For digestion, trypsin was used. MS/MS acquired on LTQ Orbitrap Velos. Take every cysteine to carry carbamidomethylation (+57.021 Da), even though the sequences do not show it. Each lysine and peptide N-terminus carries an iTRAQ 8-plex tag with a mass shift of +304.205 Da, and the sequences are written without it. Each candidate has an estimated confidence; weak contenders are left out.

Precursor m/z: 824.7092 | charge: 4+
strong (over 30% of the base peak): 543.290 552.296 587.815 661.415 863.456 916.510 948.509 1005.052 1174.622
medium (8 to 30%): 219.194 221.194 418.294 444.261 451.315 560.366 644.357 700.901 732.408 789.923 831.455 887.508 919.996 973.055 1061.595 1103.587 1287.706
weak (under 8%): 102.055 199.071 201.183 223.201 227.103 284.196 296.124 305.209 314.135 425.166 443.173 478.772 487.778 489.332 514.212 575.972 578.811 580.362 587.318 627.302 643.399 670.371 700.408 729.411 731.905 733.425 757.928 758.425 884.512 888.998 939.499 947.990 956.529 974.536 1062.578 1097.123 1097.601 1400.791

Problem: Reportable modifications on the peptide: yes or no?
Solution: Affirmative: oxidation on M17 and oxidation on M20.

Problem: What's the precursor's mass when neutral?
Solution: 3294.808 Da = 4 × (m/z − 1.00728).

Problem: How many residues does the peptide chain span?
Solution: It contains 22 residues.

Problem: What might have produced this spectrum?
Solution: LAATPESEALIGIFDGM[Oxidation]TQM[Oxidation]KK (99%)

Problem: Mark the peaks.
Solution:
E immonium	102.06
int(PE)	227.10
int(LIG)	284.20
int(PES-H2O)	296.12
cleaved tag	305.21
int(PES)	314.14
b1	418.29
int(PESE)	443.17
y1	451.32
b2	489.33
int(PESEA)	514.21
b3	560.37
y9(3+)	575.97
b4-H2O	643.40
b4	661.42
y12(3+)	670.37
y7-CH4SO(2+)	700.41
y7(2+)	732.41
y8-CH4SO(2+)	757.93
y8-CH4SO(2+) iso1	758.43
y8(2+)	789.92
y9-CH4SO(2+)	831.46
y9(2+)	863.46
b6	887.51
y11-CH4SO(2+)	916.51
y10(2+)	920.00
y11-H2O(2+)	939.50
y11(2+)	948.51
b7-H2O	956.53
y12-CH4SO(2+)	973.06
b7	974.54
y12(2+)	1005.05
y13(2+)	1061.60
y14(2+)	1097.12
b8	1103.59
b9	1174.62
b10	1287.71
b11	1400.79

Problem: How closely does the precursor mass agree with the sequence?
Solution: Calc. m/z 824.7066, error +3.2 ppm.